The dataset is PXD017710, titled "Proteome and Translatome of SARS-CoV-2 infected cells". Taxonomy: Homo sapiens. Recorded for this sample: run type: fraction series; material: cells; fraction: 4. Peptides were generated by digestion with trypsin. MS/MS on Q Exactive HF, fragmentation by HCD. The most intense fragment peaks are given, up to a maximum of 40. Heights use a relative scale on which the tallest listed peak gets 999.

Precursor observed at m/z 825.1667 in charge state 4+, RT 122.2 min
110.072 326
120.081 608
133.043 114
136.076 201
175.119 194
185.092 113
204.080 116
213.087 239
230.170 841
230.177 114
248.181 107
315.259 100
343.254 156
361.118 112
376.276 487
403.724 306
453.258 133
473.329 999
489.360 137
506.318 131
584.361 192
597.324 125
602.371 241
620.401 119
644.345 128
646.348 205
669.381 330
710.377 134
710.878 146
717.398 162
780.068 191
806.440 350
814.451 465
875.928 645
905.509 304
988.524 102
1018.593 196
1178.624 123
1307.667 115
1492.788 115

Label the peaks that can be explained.
y1 +K(+229.16) 376.276
y2 +P 473.329
y3 +E 602.371
y4 +D 717.398
y5 +P 814.451
b1 +(+229.16)-L 343.254
b2 +Y 506.318
b3 +Y 669.381
b4 +H 806.440
b4++ 403.724
b5 +V 905.509
b5++ 453.258
b6 +L 1018.593
b9++ +GTD 646.348
b10++ +Q 710.377
b13++ +SED 875.928
y3-H2O 584.361
a1 315.259
int(PD-CO) 185.092
int(PD) 213.087
int(C(+57.02)AE) 361.118
imm H 110.072
imm F 120.081
imm C(cam) 133.043
imm Y 136.076
whole tag 230.170
b10++ isotope 710.878

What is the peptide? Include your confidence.
1. (+229.16)-LYYHVLGTDQSEDILC(+57.02)AEFPDEPK(+229.16): 0.99

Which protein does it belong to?
Prolyl endopeptidase (PREP, P48147), residues 210 to 233.

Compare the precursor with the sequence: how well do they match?
Calculated m/z 825.1652 implies an error of +1.8 ppm.

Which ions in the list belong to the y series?
y1, y2, y3, y4 and y5.

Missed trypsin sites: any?
No, none.